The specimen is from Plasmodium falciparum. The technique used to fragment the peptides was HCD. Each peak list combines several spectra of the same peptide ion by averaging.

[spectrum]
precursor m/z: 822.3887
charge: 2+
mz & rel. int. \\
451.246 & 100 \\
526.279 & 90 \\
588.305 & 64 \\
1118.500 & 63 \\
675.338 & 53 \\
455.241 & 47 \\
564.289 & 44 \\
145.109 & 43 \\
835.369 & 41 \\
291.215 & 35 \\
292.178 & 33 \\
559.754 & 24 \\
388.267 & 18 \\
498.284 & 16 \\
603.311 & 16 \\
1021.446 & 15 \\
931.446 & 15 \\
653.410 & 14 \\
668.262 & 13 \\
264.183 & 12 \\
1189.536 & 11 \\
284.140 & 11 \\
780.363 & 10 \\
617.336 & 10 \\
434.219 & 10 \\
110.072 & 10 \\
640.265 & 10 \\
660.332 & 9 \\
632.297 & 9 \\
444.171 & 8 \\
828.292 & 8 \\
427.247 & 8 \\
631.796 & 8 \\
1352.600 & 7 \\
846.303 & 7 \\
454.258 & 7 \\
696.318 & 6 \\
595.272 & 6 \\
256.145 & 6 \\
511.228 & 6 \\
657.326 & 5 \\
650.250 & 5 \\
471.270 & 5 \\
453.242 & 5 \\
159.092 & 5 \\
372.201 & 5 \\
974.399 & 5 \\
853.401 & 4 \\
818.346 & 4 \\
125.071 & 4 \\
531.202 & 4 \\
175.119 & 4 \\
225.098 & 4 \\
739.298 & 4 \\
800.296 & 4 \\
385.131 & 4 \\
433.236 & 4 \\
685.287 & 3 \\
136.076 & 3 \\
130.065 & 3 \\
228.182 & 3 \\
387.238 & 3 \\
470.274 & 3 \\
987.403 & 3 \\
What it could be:
1. (+144.10)-FYAPWC(+57.02)SHC(+57.02)K(+144.10) | secure, 99%
Theoretical neutral mass: 1642.7628 Da; Residues whose order the peaks leave open: none
Peak identities: [(291.215, "y1"), (451.246, "y2"), (588.305, "y3"), (675.338, "y4"), (835.369, "y5"), (1021.446, "y6"), (511.228, "y6²⁺"), (1118.500, "y7"), (559.754, "y7²⁺"), (1189.536, "y8"), (595.272, "y8²⁺"), (1352.600, "y9"), (292.178, "b1"), (455.241, "b2"), (526.279, "b3"), (433.236, "y2-H2O"), (434.219, "y2-NH3"), (657.326, "y4-H2O"), (818.346, "y5-NH3"), (264.183, "a1"), (427.247, "a2"), (498.284, "a3"), (225.098, "internal SH"), (256.145, "internal PW-CO"), (284.140, "internal PW"), (385.131, "internal C(+57.02)SH"), (444.171, "internal PWC(+57.02)"), (531.202, "internal PWC(+57.02)S"), (668.262, "internal PWC(+57.02)SH"), (828.292, "internal PWC(+57.02)SHC(+57.02)"), (110.072, "imm H"), (136.076, "imm Y"), (159.092, "imm W"), (145.109, "intact tag")]